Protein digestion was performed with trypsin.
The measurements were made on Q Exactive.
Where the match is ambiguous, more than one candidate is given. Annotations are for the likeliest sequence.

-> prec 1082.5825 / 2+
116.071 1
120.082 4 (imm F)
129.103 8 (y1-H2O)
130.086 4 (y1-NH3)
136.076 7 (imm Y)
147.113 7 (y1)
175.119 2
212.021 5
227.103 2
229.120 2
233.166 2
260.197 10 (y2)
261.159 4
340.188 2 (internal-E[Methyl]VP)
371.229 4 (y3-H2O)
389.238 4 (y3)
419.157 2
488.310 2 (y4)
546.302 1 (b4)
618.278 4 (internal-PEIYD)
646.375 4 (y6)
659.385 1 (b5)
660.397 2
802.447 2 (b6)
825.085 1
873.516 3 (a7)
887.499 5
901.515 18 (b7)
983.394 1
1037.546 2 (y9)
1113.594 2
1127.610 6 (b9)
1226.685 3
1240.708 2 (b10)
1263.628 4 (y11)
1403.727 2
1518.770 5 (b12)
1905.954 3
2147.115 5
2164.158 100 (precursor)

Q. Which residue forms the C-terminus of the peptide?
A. Lysine (K)

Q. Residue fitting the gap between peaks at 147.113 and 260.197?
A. Measured gap 113.084 versus residue mass 113.084: a match to leucine or isoleucine (L/I).

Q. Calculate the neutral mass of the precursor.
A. 2163.150 Da, the result of (m/z minus 1.00728) times 2.

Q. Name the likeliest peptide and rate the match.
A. RLFEIE[Methyl]VPEIYDGTVELK (confidence 0.90)

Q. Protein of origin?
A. Transcription termination/antitermination protein NusA (nusA, P32727), residues 206 to 223.

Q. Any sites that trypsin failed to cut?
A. Uncut after R1; total 1.